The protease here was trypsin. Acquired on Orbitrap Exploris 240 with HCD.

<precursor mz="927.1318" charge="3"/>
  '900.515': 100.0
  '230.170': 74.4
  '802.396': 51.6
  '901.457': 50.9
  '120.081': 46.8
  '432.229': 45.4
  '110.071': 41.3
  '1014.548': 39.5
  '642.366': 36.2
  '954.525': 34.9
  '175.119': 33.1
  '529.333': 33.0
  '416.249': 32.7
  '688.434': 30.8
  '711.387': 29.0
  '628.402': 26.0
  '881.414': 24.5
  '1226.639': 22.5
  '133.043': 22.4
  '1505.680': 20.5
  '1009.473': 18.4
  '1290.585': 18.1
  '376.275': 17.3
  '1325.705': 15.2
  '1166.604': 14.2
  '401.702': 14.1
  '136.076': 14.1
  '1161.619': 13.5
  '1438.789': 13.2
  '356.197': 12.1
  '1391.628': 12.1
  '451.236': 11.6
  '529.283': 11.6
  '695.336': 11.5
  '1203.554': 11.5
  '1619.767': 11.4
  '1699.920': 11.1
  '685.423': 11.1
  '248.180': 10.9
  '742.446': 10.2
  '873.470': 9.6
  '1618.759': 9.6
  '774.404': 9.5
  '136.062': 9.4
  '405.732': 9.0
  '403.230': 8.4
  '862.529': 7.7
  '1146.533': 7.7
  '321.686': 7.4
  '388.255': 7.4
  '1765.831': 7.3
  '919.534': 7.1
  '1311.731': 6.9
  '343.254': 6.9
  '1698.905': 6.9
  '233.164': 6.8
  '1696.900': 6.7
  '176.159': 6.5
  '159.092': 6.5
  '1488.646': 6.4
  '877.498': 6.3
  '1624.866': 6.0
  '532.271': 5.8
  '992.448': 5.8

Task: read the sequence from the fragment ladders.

With m/z 927.1318 and charge 3+, the precursor has a neutral mass of 2778.374 Da.

y series | from C-terminus | start H2O + H+ (19.018):
y1 175.119: +156.101 = R
y3 403.230: +228.111 = perhaps D + L/I, or E + V, or M + P (order unknown)
y4 532.271: +129.041 = E
y5 695.336: +163.065 = Y
y6 881.414: +186.078 = W
y7 1009.473: +128.059 = Q
y8 1146.533: +137.060 = H
y9 1203.554: +57.021 = G
y10 1290.585: +87.031 = S
y11 1391.628: +101.043 = T
y12 1505.680: +114.052 = N
y13 1618.759: +113.079 = L/I
y14 1765.831: +147.072 = F
From the last y ion up to MH+: 1013.55 = an open gap

b fragments, read from the N-terminus, starting with one proton (1.007):
b2 432.229: +431.222 = perhaps A + M, or D + S, after taking off the terminal +229.16 (order unknown)
b3 529.283: +97.054 = P
b4 642.366: +113.083 = L/I
b5 802.396: +160.030 = C(+57.02)
b6 901.457: +99.061 = V
b7 1014.548: +113.091 = L/I
b8 1161.619: +147.071 = F

Result: {431.222}PLC[Carbamidomethyl]VLFLNTSGHQWYE{228.111}R, incomplete where a mass is shown. Leu and Ile weigh the same, so both are written L.

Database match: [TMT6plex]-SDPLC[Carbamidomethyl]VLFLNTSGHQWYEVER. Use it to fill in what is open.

[TMT6plex]-SD weighs 431.222, for the gap of 431.222.
VE weighs 228.111, for the gap of 228.111.
Calculated mass 2778.364 Da; observed 2778.374 Da.

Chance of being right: 99%
Peak assignments: 110.071 [immonium H] | 120.081 [immonium F] | 133.043 [immonium C(cam)] | 136.076 [immonium Y] | 159.092 [immonium W] | 175.119 [y1] | 230.170 [intact tag] | 403.230 [y3] | 432.229 [b2] | 529.283 [b3] | 532.271 [y4] | 642.366 [b4] | 695.336 [y5] | 774.404 [a5] | 802.396 [b5] | 873.470 [a6] | 881.414 [y6] | 901.457 [b6] | 992.448 [y7-NH3] | 1009.473 [y7] | 1014.548 [b7] | 1146.533 [y8] | 1161.619 [b8] | 1203.554 [y9] | 1290.585 [y10] | 1391.628 [y11] | 1488.646 [y12-NH3] | 1505.680 [y12] | 1618.759 [y13] | 1619.767 [y13 isotope] | 1765.831 [y14]